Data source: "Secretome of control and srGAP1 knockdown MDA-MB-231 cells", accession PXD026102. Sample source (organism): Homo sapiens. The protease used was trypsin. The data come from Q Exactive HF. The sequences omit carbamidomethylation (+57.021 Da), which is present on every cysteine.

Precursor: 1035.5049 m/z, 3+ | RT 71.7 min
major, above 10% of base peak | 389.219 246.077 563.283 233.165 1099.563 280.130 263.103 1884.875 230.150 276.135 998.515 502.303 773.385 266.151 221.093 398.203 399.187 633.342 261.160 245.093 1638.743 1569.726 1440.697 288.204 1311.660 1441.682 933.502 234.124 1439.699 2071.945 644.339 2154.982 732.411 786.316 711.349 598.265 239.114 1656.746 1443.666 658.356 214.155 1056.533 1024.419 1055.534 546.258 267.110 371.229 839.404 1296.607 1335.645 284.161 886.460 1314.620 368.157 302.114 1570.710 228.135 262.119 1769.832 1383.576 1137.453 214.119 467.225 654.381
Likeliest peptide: LFQLMVEHTPDEESIDWTKIEPSVNF
Estimated confidence: confident, 99%
Molecular formula: C141H210N32O45S; Share of listed intensity explained: 64%; Bonds covered: 15 of 25; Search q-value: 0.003; Source protein: Vesicular integral-membrane protein VIP36 (LMAN2, Q12907); Location: 273-298; Species: Homo sapiens; Peptide ends: one end was not made by the enzyme; Order not fixed by the main ion series: L1-F2, E7-H8, P10-E12, W17-T18, K19-E21, P22-V24, N25-F26
Annotated peaks: int VN = 214.119; int TK = 230.150; a2 = 233.165; int HT = 239.114; b2 = 261.160; y2-H2O = 262.119; y2-NH3 = 263.103; int PSV-H2O = 266.151; int EH = 267.110; int FQ = 276.135; y2 = 280.130; int PSV = 284.161; int DW = 302.114; int EHT = 368.157; int KIE = 371.229; b3 = 389.219; int PSVN = 398.203; int VEHT = 467.225; b4 = 502.303; y5-NH3 = 546.258; y5 = 563.283; b5 = 633.342; b6 = 732.411; y8 = 933.502; b8 = 998.515; b9 = 1099.563; y11 = 1335.645; b12 = 1440.697; b13 = 1569.726; b14-H2O = 1638.743; b14 = 1656.746; b15 = 1769.832; b16 = 1884.875; b18-NH3 = 2154.982